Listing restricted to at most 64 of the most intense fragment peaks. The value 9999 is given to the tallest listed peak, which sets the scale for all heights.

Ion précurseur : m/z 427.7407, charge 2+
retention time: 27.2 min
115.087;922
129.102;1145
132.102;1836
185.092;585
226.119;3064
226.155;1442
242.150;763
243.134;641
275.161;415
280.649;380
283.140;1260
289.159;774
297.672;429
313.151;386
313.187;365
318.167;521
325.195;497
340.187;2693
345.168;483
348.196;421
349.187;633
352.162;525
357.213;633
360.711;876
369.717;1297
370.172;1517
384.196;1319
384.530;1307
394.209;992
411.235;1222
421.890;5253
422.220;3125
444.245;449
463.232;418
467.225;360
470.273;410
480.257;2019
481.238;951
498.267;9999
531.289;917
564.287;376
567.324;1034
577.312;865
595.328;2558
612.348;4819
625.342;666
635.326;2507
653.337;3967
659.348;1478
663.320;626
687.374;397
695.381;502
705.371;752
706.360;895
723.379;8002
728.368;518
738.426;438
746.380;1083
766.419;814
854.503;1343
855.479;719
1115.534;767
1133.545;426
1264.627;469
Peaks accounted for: y1 +L 132.102, y3 +PQ 357.213, y4 +S 444.245, b2 +KP 226.155, b4 +GQ 411.235, b5 +S 498.267, b7 +PQ 723.379, y2-H2O 242.150, y2-NH3 243.134, y3-NH3 340.187, b4-NH3 394.209, b5-H2O 480.257, b5-NH3 481.238, b6-H2O 577.312, b6-H2O^2+ 289.159, b7-H2O 705.371, a5 470.273, a7 695.381, int. SP 185.092, int. PQ 226.119, int. PGQ 283.140, int. QSP 313.151, int. PGQS 370.172, int. PGQSP 467.225
Best candidate: KPGQSPQL 99%
Molecular formula: C37H63N11O12
Cleavages seen: 4 of 7
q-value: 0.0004
Order not shown by the fragments: K1-P2, G3-Q4, P6-Q7

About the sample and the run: Organism(s): Homo sapiens. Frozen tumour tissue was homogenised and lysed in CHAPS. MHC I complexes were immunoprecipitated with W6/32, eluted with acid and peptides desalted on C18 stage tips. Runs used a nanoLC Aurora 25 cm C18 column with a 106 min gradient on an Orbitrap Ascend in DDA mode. Recorded for this sample: material: primary tumor tissue (colon); clinical group: colorectal adenocarcinoma; extract: HLA class I peptides (W6/32 immunoprecipitation). Keep in mind that nobody digested this sample with a protease before measuring it. The experiment used Orbitrap Ascend as its mass spectrometer.